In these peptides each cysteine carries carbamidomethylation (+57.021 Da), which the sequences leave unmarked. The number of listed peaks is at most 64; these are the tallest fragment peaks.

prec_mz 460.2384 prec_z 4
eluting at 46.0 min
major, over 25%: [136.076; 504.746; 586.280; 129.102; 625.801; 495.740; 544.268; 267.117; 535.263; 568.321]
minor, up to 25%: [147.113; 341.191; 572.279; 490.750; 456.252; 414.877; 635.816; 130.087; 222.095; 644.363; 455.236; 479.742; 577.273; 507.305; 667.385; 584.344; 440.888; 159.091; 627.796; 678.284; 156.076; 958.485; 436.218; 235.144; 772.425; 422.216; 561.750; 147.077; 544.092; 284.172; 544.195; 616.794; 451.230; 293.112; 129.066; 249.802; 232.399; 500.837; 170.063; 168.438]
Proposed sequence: LRADKDGDHYVLNGHK
Reliability: secure
Modifications: none; Bonds covered: 10 of 15; Source protein: Isovaleryl-CoA dehydrogenase, mitochondrial (NEMVEDRAFT_v1g194219, A7SWC2); Residues: 177-192; Protein's organism: Nematostella vectensis; Neutral mass: 1836.924 Da; Residues whose order the peaks leave open: L1-D4, D6-D8
Fragment matches: 129.10 y1-H2O, 130.09 y1-NH3, 136.08 imm. Y, 147.11 y1, 284.17 y2, 341.19 y3, 422.22 LNGH internal, 436.22 b8^2+, 455.24 y4, 456.25 b4, 495.74 b9-H2O^2+, 504.75 b9^2+, 568.32 y5, 577.27 b10-H2O^2+, 584.34 b5, 586.28 b10^2+, 627.80 y11^2+, 635.82 b11^2+, 667.39 y6

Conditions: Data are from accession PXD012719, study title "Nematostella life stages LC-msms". The sample derives from Nematostella vectensis. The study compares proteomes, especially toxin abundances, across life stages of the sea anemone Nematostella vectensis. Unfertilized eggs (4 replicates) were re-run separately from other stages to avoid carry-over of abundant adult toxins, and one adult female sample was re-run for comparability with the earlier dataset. Cleaved with trypsin. Instrument used: Q Exactive. Fragmentation used: HCD.